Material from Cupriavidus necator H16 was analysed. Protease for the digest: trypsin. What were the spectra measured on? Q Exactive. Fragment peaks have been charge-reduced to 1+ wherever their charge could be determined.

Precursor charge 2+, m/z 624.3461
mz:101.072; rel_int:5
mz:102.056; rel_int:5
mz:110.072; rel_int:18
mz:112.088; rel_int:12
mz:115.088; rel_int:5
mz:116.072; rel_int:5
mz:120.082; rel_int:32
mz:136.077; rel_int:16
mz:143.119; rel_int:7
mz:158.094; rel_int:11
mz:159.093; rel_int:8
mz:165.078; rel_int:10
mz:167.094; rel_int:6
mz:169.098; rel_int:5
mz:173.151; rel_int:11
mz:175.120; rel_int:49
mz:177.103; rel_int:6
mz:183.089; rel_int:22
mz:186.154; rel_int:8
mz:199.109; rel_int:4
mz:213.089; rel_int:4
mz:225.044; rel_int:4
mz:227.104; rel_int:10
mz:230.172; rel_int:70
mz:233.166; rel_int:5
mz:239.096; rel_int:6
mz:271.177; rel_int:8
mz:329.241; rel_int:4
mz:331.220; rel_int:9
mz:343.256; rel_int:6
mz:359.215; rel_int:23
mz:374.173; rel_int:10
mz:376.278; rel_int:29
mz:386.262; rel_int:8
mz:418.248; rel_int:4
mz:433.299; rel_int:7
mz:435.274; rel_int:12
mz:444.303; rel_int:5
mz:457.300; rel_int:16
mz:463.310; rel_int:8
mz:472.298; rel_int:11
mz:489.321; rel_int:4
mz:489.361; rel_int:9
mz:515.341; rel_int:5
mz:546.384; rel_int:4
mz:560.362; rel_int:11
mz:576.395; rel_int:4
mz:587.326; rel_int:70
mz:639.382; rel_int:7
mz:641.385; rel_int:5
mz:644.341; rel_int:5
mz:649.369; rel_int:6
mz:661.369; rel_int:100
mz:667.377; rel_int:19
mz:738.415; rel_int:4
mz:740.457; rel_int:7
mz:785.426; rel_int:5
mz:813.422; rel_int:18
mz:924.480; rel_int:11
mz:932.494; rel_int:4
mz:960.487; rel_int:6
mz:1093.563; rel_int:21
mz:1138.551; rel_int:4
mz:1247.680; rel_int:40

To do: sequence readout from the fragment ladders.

The precursor at m/z 624.3461, charge 2+, has a neutral mass of 1246.678 Da.

y ladder (C-terminus first), start = water + proton (19.018):
y1 175.120: +156.102 = R
y3 435.274: +260.154 = maybe F + L/I; order not shown
y5 661.369: +226.095 = maybe E + P; order not shown
Difference between MH+ and the last y ion: 586.32 = an open gap

Beginning at a proton (1.007), read the b ions from the N-terminus:
b1 359.215: +358.208 = E with the terminal +229.16
b2 472.298: +113.083 = L/I
b3 587.326: +115.028 = D
b5 813.422: +226.096 = maybe E + P; order not shown
b6 960.487: +147.065 = F
Beyond the last b ion, up to the whole peptide (MH+, less water): 269.19 = maybe L/I + R; order not shown

Joining the ladders at b 960.487 and y 175.120: 113.09 = L/I

Result: [+229.1629]-ELD[gap 226.096]FLR, incomplete where a mass is shown. L is written for L/I.

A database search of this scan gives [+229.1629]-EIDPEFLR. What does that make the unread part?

PE accounts for the 226.096 gap (calc. 226.095).
The peptide's calculated mass is 1246.676 Da.

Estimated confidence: 98%
Labelled peaks:
E immonium	102.06
R-NH3 immonium	112.09
F immonium	120.08
y1-NH3	158.09
y1	175.12
internal PE-CO	199.11
internal DP	213.09
internal PE	227.10
whole tag	230.17
y2-NH3	271.18
a1	331.22
b1	359.22
internal PEF	374.17
y3-NH3	418.25
y3	435.27
a2	444.30
b2	472.30
b3	587.33
y5-NH3	644.34
y5	661.37
a5	785.43
b5	813.42
a6	932.49
b6	960.49
parent	1247.68